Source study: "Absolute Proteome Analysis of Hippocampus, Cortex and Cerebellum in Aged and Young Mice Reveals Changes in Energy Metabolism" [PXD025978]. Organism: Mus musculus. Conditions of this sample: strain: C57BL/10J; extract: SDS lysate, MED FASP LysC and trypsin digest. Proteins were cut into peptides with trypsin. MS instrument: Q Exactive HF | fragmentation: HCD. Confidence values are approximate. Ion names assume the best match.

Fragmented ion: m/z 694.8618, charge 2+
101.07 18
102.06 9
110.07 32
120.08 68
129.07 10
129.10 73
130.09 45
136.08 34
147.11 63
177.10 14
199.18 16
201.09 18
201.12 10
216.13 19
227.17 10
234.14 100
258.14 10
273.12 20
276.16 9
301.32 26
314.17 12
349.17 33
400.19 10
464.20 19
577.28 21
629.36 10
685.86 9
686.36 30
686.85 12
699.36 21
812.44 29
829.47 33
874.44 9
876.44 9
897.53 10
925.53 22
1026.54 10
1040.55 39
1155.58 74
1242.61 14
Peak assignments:
y1 147.11
y2 234.14
y3 349.17
y4 464.20
y5 577.28
y7 876.44
b3 400.19
b5 699.36
b6 812.44
b7 925.53
b8 1040.55
b9 1155.58
b10 1242.61
y1-H2O 129.10
y1-NH3 130.09
y2-H2O 216.13
a7 897.53
precursor-H2O++ 685.86
precursor-NH3++ 686.36
internal-LL-CO 199.18
internal-LL 227.17
Imm-E 102.06
Shortlist: {"NERLWLLDDSK": "almost certain"}
Mods: none | Bonds covered: 8 of 10 | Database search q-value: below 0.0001 | Stretches of unproven order: N1-R3